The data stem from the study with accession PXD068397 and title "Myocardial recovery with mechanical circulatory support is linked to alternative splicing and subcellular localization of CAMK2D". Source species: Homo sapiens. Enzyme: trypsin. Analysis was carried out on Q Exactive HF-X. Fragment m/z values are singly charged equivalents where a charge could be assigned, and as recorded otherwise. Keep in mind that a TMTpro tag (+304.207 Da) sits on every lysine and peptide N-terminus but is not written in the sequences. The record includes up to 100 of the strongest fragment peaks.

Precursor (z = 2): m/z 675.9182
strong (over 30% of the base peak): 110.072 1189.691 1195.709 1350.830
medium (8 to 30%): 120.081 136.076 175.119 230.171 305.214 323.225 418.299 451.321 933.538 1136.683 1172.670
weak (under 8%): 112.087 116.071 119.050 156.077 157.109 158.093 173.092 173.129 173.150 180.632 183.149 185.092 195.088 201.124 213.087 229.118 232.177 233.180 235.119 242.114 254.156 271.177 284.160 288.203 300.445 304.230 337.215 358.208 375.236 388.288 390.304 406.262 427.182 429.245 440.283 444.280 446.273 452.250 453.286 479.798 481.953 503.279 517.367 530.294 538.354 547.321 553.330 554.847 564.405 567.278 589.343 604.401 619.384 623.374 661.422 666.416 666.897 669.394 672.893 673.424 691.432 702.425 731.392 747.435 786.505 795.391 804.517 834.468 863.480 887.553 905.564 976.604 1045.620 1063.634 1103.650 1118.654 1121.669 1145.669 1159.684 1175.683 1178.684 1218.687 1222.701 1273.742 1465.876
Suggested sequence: IVSSITASLR (99%)
Precursor error: +1.1 ppm; Share of listed intensity explained: 31%; Backbone bonds with an ion: 9 of 9; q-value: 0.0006; Neutral mass: 1349.822 Da; Order taken from the database: none
Ions assigned: 175.119 (y1 +R); 288.203 (y2 +L); 375.236 (y3 +S); 446.273 (y4 +A); 547.321 (y5 +T); 747.435 (y7 +SI); 834.468 (y8 +S); 933.538 (y9 +V); 418.299 (b1 +I); 517.367 (b2 +V); 604.401 (b3 +S); 691.432 (b4 +S); 804.517 (b5 +I); 905.564 (b6 +T); 976.604 (b7 +A); 1063.634 (b8 +S); 157.109 (y1-H2O); 158.093 (y1-NH3); 271.177 (y2-NH3); 358.208 (y3-NH3); 429.245 (y4-NH3); 530.294 (y5-NH3); 673.424 (b4-H2O); 786.505 (b5-H2O); 887.553 (b6-H2O); 1045.620 (b8-H2O); 390.304 (a1); 1350.830 (precursor); 112.087 (imm(R-NH3)); 305.214 (whole tag)